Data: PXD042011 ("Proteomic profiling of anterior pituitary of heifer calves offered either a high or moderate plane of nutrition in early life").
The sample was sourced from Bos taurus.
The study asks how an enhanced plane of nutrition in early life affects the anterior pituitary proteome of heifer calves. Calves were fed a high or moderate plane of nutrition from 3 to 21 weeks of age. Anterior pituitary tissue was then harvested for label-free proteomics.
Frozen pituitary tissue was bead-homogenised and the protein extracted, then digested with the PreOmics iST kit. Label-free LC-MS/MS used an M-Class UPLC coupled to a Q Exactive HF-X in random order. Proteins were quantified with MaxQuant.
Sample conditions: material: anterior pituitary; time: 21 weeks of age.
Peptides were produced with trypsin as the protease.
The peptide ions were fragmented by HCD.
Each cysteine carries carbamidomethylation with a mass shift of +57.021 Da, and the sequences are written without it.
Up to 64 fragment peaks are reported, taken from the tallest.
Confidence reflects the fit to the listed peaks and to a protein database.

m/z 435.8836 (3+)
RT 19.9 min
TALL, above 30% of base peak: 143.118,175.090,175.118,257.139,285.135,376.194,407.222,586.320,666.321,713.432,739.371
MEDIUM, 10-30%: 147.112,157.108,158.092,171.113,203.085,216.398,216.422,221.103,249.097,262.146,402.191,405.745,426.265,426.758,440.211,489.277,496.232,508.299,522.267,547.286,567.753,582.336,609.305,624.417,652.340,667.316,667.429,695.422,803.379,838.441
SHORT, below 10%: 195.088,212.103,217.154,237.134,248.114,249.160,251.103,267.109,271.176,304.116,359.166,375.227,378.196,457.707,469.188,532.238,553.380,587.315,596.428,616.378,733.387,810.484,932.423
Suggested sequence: AMQHVSYLNSR
Certainty: 0.99
Formula: C55H88N18O17S
Mass error: -0.4 ppm
Cleavages seen: 7 of 10
Protein: Calsyntenin-1 (CLSTN1, F1MD95)
Protein positions: 601-611
Neutral mass: 1304.629 Da
Residues the ladder does not order: A1-M2, Q3-H4, N9-S10
Fragment ions: 157.108 -> y_1-H2O; 158.092 -> y_1-NH3; 175.090 -> a_2; 175.118 -> y_1; 203.085 -> b_2; 359.166 -> y_3-NH3; 376.194 -> y_3; 489.277 -> y_4; 496.232 -> internal MQHV; 652.340 -> y_5; 739.371 -> y_6; 838.441 -> y_7
Likely interfering peptide: GLAMEHGSPYSR [z=3] - 171.113 -> b_2; 522.267 -> y_4; 666.321 -> y_6; 803.379 -> y_7; 932.423 -> y_8